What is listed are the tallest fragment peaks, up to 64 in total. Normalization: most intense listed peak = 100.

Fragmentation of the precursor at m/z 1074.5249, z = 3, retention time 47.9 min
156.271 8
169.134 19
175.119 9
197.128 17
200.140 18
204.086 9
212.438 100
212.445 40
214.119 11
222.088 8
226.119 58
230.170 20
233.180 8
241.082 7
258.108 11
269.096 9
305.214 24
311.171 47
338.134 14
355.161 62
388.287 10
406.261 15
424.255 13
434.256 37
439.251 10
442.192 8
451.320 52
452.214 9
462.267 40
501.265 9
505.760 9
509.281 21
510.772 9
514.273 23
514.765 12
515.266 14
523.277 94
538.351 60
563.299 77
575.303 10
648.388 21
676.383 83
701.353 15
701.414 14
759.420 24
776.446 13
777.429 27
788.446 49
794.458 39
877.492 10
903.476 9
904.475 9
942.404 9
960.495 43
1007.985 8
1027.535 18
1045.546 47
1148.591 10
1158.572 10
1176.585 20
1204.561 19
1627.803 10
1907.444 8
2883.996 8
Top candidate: [+304.2071]-EEITM[+15.9949]QGMPQEPVNIEDGDSYSK[+304.2071] [65%] or [+304.2071]-EEITMQGM[+15.9949]PQEPVNIEDGDSYSK[+304.2071] [30%]
These differ only in where the modification sits.
Precursor neutral mass: 3220.553 Da
Assigned peaks under the best match: 305.214: tag ion; 311.171: internal-PVN; 338.134: internal-SYS; 355.161: internal-PQE; 406.261: a1; 424.255: internal-PVNI; 434.256: b1; 451.320: y1; 452.214: internal-PQEP; 538.351: y2; 563.299: b2; 648.388: a3; 676.383: b3; 701.414: y3; 759.420: b4-H2O; 777.429: b4; 788.446: y4; 903.476: y5; 904.475: y5 M+1; 960.495: y6; 1045.546: b7-CH4SO; 1176.585: b8-CH4SO; 1204.561: y8; 1627.803: y12

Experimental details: Sample species: Rattus norvegicus. Proteins were digested with trypsin. The peptide ions were fragmented by HCD; the mass spectrometer was Orbitrap Fusion.